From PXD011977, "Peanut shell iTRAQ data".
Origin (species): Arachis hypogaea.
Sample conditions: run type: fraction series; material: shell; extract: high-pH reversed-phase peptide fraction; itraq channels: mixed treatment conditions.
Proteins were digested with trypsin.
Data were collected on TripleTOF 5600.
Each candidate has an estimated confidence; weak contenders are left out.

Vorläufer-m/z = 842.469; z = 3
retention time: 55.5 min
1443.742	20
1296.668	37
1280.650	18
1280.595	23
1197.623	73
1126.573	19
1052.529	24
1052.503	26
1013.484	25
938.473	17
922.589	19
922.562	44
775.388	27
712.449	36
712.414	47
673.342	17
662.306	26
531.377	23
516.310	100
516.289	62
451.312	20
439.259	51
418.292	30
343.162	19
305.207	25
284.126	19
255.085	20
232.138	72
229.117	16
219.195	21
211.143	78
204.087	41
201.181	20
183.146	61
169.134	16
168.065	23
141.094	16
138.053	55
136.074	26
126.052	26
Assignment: [iTRAQ8plex]-PNPVPIPLIDINYLVESDGR [fairly high]
Modified residues: an iTRAQ 8-plex tag on the N-terminus
Chemical formula: C108[13C]7H185N28[15N]O34
Monoisotopic mass: 2524.3844 Da
Cleavages seen: 9 of 19
Measured neutral mass: 2524.385 Da
Order not fixed by the main ion series: P1-N2, P3-V4, P5-I6, P7-I9, D10-I11, V15-D18, G19-R20
Assignments:
y2+: 232.138
y6+: 662.306
y7+: 775.388
y8+: 938.473
y9+: 1052.503
y11+: 1280.595
b2+: 516.310
b4+: 712.414
b6+: 922.562
Y immonium: 136.074